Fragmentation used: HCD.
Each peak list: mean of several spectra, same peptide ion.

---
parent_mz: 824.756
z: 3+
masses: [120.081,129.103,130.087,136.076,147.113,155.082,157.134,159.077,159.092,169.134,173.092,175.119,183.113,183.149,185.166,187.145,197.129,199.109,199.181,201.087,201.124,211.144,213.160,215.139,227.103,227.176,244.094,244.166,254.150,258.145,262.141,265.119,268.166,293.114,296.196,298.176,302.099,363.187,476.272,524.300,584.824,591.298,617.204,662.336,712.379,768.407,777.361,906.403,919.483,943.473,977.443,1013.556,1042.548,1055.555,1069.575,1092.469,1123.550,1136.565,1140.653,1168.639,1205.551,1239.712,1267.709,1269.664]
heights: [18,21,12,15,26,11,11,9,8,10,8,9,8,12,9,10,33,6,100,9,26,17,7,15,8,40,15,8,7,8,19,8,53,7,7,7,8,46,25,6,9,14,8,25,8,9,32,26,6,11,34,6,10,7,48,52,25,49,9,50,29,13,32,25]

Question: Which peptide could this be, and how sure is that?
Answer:
1) LISMLRPEEVVLDAEDADITDK: 99%

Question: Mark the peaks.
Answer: 147.113 is y1; 262.141 is y2; 363.187 is y3; 476.272 is y4; 591.298 is y5; 662.336 is y6; 777.361 is y7; 906.403 is y8; 977.443 is y9; 1092.469 is y10; 1205.551 is y11; 1123.550 is y20(2+); 227.176 is b2; 1069.575 is b9; 1168.639 is b10; 584.824 is b10(2+); 1267.709 is b11; 129.103 is y1-18; 130.087 is y1-17; 173.092 is y3-18(2+); 296.196 is b3-18; 199.181 is a2; 1140.653 is a10; 1239.712 is a11; 183.113 is int IS-18; 185.166 is int VL-28; 187.145 is int IT-28; 197.129 is int IT-18; 199.109 is int PE-28; 201.087 is int AE; 201.124 is int IS; 213.160 is int VL; 215.139 is int IT; 227.103 is int PE; 302.099 is int DAD

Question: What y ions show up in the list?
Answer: y1, y2, y3, y4, y5, y6, y7, y8, y9, y10, y11 and y20.

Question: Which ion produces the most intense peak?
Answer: The signal at m/z 199.181 corresponds to a2, namely the first 2 residues (LI), charge 1+, minus CO.

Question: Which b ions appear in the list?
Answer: b2, b9, b10 and b11.